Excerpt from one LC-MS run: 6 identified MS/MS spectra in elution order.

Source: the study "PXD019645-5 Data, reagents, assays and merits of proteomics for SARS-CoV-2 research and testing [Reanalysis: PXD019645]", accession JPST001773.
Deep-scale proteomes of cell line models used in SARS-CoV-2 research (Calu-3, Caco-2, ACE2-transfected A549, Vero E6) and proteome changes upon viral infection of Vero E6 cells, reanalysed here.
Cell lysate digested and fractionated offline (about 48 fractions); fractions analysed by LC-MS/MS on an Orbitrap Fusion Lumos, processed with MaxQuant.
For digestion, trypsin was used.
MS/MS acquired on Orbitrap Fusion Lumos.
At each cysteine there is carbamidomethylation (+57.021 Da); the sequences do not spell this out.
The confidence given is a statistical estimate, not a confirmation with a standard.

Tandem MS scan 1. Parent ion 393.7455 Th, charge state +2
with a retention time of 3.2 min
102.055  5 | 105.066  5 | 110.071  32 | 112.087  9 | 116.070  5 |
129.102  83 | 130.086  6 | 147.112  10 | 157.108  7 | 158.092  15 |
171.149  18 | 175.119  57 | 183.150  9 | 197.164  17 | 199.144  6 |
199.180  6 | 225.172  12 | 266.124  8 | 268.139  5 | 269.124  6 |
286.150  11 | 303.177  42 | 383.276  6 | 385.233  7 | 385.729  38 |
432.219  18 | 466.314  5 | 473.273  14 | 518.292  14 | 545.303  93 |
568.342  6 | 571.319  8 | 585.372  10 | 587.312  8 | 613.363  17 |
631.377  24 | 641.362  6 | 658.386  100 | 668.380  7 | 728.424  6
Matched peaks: 175.119 y(1), 303.177 y(3), 432.219 y(4), 545.303 y(5), 658.386 y(6), 157.108 y(1)-H2O, 158.092 y(1)-NH3, 286.150 y(3)-NH3, 641.362 y(6)-NH3, 385.233 precursor-NH3++, 102.055 E immonium, 112.087 R-NH3 immonium
Top hit: KLLEAGR, probability 99%
PTMs: none | Precursor mass error: +0.6 ppm | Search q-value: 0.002

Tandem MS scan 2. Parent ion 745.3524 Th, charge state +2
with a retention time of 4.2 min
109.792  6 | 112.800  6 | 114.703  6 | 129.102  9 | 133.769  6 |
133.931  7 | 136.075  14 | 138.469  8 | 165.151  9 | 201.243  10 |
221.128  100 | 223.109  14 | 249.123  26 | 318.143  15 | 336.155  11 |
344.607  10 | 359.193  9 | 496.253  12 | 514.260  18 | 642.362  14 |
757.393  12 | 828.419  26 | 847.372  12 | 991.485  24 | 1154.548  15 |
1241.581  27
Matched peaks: 514.260 y(4), 642.362 y(5), 757.393 y(6), 828.419 y(7), 991.485 y(8), 496.253 y(8)++, 1154.548 y(9), 1241.581 y(10), 249.123 b(2), 336.155 b(3), 129.102 y(1)-H2O, 359.193 y(3)-H2O, 318.143 b(3)-H2O, 221.128 a(2), 136.075 Y immonium
Top hit: TFSYYADKHETK, probability 99%
PTMs: none | Precursor mass error: +1.2 ppm | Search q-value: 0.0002

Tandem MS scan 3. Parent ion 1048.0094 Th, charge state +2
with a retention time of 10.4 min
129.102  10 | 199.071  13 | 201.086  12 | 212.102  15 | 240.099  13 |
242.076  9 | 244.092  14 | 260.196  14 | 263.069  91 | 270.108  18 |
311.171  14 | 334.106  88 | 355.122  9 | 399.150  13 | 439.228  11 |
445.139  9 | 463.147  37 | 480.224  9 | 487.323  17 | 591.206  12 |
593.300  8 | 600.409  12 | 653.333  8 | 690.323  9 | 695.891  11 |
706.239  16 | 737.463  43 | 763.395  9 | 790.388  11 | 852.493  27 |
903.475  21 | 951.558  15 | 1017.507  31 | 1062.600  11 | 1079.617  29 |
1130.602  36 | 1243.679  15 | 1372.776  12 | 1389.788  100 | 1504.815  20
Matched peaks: 260.196 y(2), 487.323 y(4), 600.409 y(5), 737.463 y(6), 852.493 y(7), 951.558 y(8), 1079.617 y(9), 1389.788 y(12), 1504.815 y(13), 263.069 b(2), 334.106 b(3), 463.147 b(4), 591.206 b(5), 706.239 b(6), 129.102 y(1)-H2O, 1062.600 y(9)-NH3, 1372.776 y(12)-NH3, 199.071 b(2)-CH4SO, 270.108 b(3)-CH4SO, 399.150 b(4)-CH4SO, 445.139 b(4)-H2O, 201.086 int AE, 212.102 int PN, 244.092 int QD, 311.171 int PNV, 439.228 int PNVQ
Top hit: M[+15.9949]DAEQDPNVQVDHLNLLK, probability 99%
PTMs: oxidation on M1 | Precursor mass error: -0.4 ppm | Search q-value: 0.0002

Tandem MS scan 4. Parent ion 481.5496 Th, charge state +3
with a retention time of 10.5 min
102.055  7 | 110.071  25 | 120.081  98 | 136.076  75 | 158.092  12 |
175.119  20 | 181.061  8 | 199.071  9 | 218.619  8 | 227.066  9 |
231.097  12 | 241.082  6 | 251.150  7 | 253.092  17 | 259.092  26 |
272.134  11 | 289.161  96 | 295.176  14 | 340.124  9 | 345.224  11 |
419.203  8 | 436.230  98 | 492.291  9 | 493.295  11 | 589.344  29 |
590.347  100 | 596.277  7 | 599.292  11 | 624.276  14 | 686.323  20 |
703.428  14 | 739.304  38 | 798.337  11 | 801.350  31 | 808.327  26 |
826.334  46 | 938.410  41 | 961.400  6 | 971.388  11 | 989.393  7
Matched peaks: 175.119 y(1), 289.161 y(3), 436.230 y(4), 218.619 y(4)++, 599.292 y(5), 686.323 y(6), 801.350 y(7), 938.410 y(8), 158.092 y(1)-NH3, 272.134 y(3)-NH3, 419.203 y(4)-NH3, 227.066 b(2)-H2O, 624.276 b(5)-H2O, 739.304 b(6)-H2O, 826.334 b(7)-H2O, 989.393 b(8)-H2O, 102.055 a(1), 251.150 int LH, 253.092 int HD, 340.124 int HDS, 110.071 H immonium, 120.081 F immonium, 136.076 Y immonium
Top hit: EDFLHDSYFGGR, probability 99%
PTMs: none | Precursor mass error: +0.5 ppm | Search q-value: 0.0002

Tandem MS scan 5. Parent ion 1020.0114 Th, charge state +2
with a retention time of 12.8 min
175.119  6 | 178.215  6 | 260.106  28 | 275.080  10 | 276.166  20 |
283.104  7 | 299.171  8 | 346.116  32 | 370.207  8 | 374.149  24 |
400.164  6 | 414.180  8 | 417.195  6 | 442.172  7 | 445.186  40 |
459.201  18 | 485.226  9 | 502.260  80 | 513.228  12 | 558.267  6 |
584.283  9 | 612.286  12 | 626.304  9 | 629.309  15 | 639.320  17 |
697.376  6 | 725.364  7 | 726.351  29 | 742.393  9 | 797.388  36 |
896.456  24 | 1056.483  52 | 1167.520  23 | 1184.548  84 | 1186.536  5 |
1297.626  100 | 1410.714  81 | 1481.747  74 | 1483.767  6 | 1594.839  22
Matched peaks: 175.119 y(1), 276.166 y(2), 502.260 y(4), 639.320 y(5), 726.351 y(6), 797.388 y(7), 896.456 y(8), 1056.483 y(9), 1184.548 y(10), 1297.626 y(11), 1410.714 y(12), 1481.747 y(13), 1594.839 y(14), 260.106 b(2), 374.149 b(3), 445.186 b(4), 558.267 b(5), 629.309 b(6), 742.393 b(7), 1167.520 y(10)-NH3, 612.286 b(6)-NH3, 725.364 b(7)-NH3, 275.080 int CN, 299.171 int NAL, 346.116 int CNA, 370.207 int NALA, 459.201 int CNAL
Top hit: VCNALALLQCVASHPETR, probability 99%
PTMs: only the fixed ones | Precursor mass error: -0.3 ppm | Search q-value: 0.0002

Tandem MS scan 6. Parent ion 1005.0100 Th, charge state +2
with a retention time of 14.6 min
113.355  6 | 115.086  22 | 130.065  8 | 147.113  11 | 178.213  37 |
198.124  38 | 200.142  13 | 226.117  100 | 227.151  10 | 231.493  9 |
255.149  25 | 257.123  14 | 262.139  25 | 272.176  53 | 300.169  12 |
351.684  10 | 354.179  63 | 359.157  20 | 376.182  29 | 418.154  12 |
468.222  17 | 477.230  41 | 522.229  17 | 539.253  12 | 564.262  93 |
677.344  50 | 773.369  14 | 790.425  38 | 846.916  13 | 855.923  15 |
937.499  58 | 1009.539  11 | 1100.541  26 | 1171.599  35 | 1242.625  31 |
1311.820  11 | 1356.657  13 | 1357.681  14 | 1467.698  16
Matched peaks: 147.113 y(1), 262.139 y(2), 376.182 y(3), 477.230 y(4), 564.262 y(5), 677.344 y(6), 790.425 y(7), 937.499 y(8), 1171.599 y(10), 1242.625 y(11), 300.169 b(2), 359.157 y(3)-NH3, 1467.698 y(13)-NH3, 846.916 y(15)-NH3++, 272.176 a(2), 198.124 int PQ-CO, 226.117 int PQ, 257.123 int QQ, 354.179 int PQQ, 418.154 int STND, 468.222 int PQQN, 539.253 int PQQNA
Top hit: WLPQQNAAYFLLSTNDK, probability 99%
PTMs: none | Precursor mass error: +0.0 ppm | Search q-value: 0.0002